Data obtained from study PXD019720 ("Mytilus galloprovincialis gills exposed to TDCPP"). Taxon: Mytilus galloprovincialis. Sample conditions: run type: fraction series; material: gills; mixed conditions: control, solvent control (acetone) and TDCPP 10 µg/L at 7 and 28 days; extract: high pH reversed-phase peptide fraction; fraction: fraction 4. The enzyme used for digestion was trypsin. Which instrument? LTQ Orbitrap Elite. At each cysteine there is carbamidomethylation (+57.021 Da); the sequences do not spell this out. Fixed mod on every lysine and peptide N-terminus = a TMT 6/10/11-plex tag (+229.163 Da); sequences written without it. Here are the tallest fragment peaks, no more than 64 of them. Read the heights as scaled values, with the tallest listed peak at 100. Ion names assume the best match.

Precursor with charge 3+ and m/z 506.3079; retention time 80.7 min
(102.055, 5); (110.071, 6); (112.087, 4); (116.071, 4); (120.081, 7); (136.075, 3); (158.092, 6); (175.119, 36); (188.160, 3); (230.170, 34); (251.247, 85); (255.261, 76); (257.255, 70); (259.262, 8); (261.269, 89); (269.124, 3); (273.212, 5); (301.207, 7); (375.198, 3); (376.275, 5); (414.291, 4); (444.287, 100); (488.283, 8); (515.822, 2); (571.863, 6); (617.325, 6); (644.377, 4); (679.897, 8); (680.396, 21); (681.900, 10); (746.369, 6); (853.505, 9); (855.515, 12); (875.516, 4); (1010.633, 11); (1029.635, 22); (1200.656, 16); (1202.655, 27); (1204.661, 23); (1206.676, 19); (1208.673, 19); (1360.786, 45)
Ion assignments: y1 175.119, y3 375.198, y4 488.283, y5 617.325, y6 746.369, b1 301.207, b2 414.291, b5 1029.635, b6^2 571.863, y1-17 158.092, a1 273.212, imm(E) 102.055, imm(R-17) 112.087, cleaved tag 230.170
First choice: ALKEELAER [good, 90%]
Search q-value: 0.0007